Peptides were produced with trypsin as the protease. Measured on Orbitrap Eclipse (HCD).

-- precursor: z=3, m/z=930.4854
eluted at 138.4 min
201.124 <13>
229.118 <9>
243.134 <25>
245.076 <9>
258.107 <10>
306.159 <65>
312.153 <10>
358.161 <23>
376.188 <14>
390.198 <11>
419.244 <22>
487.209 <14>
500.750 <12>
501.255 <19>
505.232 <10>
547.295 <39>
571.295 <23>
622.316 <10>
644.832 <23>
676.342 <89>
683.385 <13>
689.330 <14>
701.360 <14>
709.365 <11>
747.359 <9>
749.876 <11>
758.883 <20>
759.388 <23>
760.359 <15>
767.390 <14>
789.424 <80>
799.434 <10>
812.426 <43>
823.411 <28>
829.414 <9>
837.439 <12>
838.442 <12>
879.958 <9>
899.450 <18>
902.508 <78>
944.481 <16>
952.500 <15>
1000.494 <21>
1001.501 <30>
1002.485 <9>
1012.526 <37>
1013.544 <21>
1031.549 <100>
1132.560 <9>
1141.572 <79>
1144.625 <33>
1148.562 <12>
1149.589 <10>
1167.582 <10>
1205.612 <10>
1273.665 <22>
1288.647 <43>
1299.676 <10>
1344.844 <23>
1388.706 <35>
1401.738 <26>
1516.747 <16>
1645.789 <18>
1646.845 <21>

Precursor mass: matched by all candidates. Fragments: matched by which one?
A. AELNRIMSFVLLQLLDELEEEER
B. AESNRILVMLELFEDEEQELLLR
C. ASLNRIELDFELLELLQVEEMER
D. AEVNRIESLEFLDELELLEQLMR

D; AEVNRIESLEFLDELELLEQLMR.

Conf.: 0.99
Labelled peaks: y2 at 306.16 | y3 at 419.24 | y4 at 547.30 | y5 at 676.34 | y6 at 789.42 | y7 at 902.51 | y8 at 1031.55 | y9 at 1144.63 | y10 at 1273.67 | y11 at 1388.71 | b6 at 683.39 | b7 at 812.43 | b8 at 899.45 | b9 at 1012.53 | b10 at 1141.57 | b10 2+ at 571.30 | b11 at 1288.65 | b11 2+ at 644.83 | b12 at 1401.74 | b12 2+ at 701.36 | b13 at 1516.75 | b13 2+ at 758.88 | b14 at 1645.79 | b14 2+ at 823.41 | b15 2+ at 879.96 | b16 2+ at 944.48 | y8-H2O at 1013.54 | b13-H2O 2+ at 749.88 | b22-NH3 2+ at 1299.68 | int SL at 201.12 | int EV at 229.12 | int IE at 243.13 | int DE at 245.08 | int EQ at 258.11 | int LDE at 358.16 | int FLD at 376.19 | int LEF at 390.20 | b13 2+ iso1 at 759.39